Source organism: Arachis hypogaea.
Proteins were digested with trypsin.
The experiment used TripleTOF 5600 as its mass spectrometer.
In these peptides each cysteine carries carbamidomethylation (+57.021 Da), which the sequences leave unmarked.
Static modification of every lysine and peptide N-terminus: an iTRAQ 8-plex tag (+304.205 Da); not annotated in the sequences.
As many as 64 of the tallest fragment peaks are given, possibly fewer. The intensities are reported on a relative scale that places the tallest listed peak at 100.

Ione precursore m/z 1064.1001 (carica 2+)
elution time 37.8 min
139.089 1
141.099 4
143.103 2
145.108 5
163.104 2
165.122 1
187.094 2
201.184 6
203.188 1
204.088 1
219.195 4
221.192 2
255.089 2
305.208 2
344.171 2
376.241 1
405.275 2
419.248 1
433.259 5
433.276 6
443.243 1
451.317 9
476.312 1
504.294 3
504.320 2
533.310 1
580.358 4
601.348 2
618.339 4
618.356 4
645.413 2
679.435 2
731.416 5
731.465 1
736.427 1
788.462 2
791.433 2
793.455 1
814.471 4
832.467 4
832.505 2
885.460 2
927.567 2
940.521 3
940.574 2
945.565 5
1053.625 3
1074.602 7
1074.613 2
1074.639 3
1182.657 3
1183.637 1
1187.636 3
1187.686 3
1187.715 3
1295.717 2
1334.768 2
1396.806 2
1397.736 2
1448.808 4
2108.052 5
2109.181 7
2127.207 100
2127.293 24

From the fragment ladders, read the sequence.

The neutral mass is 2126.186 Da for the 2+ precursor at m/z 1064.1001.

Reading from the C-terminal end, the y series starts at water plus a proton (19.018):
y1 451.317: +432.299 = K(+304.21)
y2 580.358: +129.041 = E
y3 679.435: +99.077 = V
y ion 1053.625: +374.190 = an unassigned stretch
y ion 1182.657: +129.032 = E
y ion 1396.806: +214.149 = a gap (could be L/I + T, in either order)
From the final y ion to the whole peptide (MH+): 730.39 = an unassigned stretch

With a proton (1.007) as the starting point, the b ladder from the N-terminus reads:
b1 433.276: +432.269 = Q with the terminal +304.21
b3 618.356: +185.080 = a gap (could be A + N, or G + Q, in either order)
b ion 945.565: +327.209 = an unassigned stretch
b ion 1074.613: +129.048 = E
b ion 1187.686: +113.073 = L/I
b ion 1334.768: +147.082 = F
b ion 1448.808: +114.040 = N
Spacing between the final b ion and MH+ minus water: 660.37 = an unassigned stretch

Joining the ladders at b 618.356 and y 1396.806: 113.04 = L/I

Combined: Q<185.080>L<214.149>ELFNVEK. These steps give only the mass of each gap. L = Leu or Ile.

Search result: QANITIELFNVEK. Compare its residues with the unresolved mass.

185.080 = AN (calculated 185.080)
214.149 = TI (calculated 214.132)
Calculated mass 2126.220 Da; observed 2126.186 Da.

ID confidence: secure
What each peak is: 405.275 = a1+ | 433.276 = b1+ | 451.317 = y1+ | 476.312 = a2+ | 580.358 = y2+ | 618.356 = b3+ | 679.435 = y3+ | 814.471 = b5-H2O+ | 832.467 = b5+ | 927.567 = b6-H2O+ | 945.565 = b6+ | 1053.625 = y6+ | 1074.613 = b7+ | 1182.657 = y7+ | 1187.686 = b8+ | 1334.768 = b9+ | 1396.806 = y9+ | 1448.808 = b10+